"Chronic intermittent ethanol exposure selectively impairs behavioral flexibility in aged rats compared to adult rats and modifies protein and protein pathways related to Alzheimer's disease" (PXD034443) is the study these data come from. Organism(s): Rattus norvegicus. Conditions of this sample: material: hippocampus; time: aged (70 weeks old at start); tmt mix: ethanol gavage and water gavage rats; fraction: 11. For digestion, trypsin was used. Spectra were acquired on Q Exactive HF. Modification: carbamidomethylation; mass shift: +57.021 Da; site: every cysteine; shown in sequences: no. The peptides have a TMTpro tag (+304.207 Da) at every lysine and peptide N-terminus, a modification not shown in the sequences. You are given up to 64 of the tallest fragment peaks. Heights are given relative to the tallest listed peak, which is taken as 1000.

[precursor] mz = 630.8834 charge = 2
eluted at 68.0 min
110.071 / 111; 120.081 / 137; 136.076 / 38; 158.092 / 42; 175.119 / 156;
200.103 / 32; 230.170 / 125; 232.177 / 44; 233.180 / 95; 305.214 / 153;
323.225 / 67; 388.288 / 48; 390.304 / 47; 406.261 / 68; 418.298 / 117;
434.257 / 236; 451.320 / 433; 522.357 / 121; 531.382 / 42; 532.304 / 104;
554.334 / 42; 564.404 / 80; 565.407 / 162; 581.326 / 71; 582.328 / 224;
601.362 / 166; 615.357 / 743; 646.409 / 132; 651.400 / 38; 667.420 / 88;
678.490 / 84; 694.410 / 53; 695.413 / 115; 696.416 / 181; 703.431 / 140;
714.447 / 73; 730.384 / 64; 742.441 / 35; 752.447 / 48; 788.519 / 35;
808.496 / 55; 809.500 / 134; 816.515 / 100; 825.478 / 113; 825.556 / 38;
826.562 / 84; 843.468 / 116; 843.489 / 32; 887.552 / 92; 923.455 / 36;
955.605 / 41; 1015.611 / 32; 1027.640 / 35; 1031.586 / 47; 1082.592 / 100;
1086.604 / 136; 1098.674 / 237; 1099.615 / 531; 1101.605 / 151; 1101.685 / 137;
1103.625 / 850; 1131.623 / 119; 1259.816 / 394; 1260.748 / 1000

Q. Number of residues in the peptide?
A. It contains 9 residues.

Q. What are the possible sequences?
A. LLDGLAQAR [99%]

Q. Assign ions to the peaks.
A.
| m/z | ion |
|---|---|
| 615.357 | y6 |
| 175.119 | y1 |
| 305.214 | intact tag |
| 703.431 | b4 |
| 646.409 | b3 |
| 418.298 | b1 |
| 843.468 | y8 |
| 816.515 | b5 |
| 887.552 | b6 |
| 730.384 | y7 |
| 390.304 | a1 |
| 531.382 | b2 |
| 158.092 | y1-NH3 |
| 788.519 | a5 |
| 1015.611 | b7 |

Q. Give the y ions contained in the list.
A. y1, y6, y7 and y8.

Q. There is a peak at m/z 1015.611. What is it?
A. The peak at m/z 1015.611 comes from b7, that is, the first 7 residues (LLDGLAQ), charge 1+.

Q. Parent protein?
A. 1-phosphatidylinositol 4,5-bisphosphate phosphodiesterase beta-3 (Plcb3, Q99JE6), residues 991 to 999.

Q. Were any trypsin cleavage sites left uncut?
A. None.